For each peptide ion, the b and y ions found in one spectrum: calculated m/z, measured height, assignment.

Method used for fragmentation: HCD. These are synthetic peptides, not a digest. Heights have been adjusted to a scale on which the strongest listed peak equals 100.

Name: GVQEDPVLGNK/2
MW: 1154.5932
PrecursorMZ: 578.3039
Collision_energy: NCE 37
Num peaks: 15
147.1128 18 y1
157.0972 31 b2
261.1557 20 y2
285.1557 18 b3
314.1949 12 y6²⁺
318.1772 70 y3
371.7083 2 y7²⁺
431.2613 81 y4
529.2253 1 b5
530.3297 13 y5
626.2780 1 b6
627.3824 100 y6
742.4094 20 y7
871.4520 14 y8
999.5106 5 y9

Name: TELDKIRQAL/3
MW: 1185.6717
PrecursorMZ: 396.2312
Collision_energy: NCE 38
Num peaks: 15
132.1019 33 y1
203.1390 8 y2
231.0975 33 b2
294.1554 1 b5²⁺
331.1976 3 y3
364.7425 15 y6²⁺
422.2560 12 y7²⁺
428.7480 2 b7²⁺
478.7980 3 y8²⁺
487.2987 91 y4
600.3828 100 y5
728.4777 60 y6
843.5047 69 y7
856.4887 1 b7
956.5887 3 y8

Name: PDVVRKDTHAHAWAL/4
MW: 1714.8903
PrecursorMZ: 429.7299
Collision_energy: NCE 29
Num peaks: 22
132.1019 100 y1
203.1390 24 y2
213.0870 14 b2
312.1554 4 b3
348.2136 1 b6²⁺
350.1893 3 b9³⁺
373.8683 1 b10³⁺
405.7271 10 b7²⁺
411.2238 2 b4
419.5547 39 b11³⁺
443.2337 48 b12³⁺
505.2601 47 b13³⁺
524.7803 7 b9²⁺
528.9392 47 b14³⁺
560.2989 10 b10²⁺
567.3250 1 b5
628.8284 26 b11²⁺
664.3469 68 b12²⁺
757.3866 8 b13²⁺
810.4468 6 b7
1048.5535 1 b9
1119.5906 3 b10